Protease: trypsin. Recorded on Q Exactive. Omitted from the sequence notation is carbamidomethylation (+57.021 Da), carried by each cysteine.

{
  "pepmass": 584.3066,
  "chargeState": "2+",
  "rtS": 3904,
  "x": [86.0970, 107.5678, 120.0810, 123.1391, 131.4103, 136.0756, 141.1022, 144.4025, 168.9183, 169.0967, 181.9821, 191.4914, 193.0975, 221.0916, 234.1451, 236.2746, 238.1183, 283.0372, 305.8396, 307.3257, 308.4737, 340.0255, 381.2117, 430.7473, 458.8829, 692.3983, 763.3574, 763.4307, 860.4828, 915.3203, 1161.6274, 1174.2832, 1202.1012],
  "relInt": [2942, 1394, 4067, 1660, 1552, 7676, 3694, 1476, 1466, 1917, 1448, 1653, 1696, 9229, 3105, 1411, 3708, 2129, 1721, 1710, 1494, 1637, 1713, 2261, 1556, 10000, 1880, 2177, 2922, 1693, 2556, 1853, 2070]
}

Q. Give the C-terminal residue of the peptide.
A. Lysine (K)

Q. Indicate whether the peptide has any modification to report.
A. No, none.

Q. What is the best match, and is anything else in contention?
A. YGSPAPTIFSK
Estimated probability: 99%

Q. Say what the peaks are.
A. immonium L/I = 86.0970, immonium F = 120.0810, immonium Y = 136.0756, internal PA-CO = 141.1022, internal PA = 169.0967, a2 = 193.0975, b2 = 221.0916, y2 = 234.1451, y3 = 381.2117, y8^2+ = 430.7473, y6 = 692.3983, y7 = 763.4307, y8 = 860.4828

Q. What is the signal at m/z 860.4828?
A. The ion y8 accounts for m/z 860.4828: the last 8 residues (PAPTIFSK), charge 1+.

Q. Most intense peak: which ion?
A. The ion y6 accounts for m/z 692.3983: the last 6 residues (PTIFSK), charge 1+.

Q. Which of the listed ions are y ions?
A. y2, y3, y6, y7 and y8.

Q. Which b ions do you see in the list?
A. b2.